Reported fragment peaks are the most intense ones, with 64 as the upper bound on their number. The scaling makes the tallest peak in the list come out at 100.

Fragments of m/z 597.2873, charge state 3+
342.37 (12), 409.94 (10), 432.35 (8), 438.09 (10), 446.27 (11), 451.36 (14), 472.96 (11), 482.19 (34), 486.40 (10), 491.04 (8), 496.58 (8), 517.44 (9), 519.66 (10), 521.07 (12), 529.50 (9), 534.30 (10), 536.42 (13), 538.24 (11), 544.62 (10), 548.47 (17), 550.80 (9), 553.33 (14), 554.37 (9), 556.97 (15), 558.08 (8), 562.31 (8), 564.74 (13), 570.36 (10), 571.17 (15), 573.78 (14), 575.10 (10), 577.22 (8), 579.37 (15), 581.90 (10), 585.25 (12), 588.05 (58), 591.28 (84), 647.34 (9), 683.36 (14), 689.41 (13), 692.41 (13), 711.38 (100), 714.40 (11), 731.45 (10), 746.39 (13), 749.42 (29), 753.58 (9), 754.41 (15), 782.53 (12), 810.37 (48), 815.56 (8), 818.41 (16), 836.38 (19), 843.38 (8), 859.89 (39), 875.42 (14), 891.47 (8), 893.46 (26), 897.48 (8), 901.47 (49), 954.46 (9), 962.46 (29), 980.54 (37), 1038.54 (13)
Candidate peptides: unassigned
Precursor neutral mass: 1788.840 Da

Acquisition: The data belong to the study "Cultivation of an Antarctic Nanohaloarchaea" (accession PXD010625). Conditions of this sample: run type: fraction series; organism: Candidatus Nanohaloarchaeum antarcticus with Halorubrum lacusprofundi (enrichment co-culture); material: cells (whole cell protein extract); extract: SDS-PAGE gel slice, in-gel trypsin digest; fraction: gel slice below 52 kDa. Digestion of the proteins employed trypsin. Mass spectrometer used: Orbitrap Fusion Lumos. Low-resolution MS/MS; allow 0.5 m/z on fragment masses.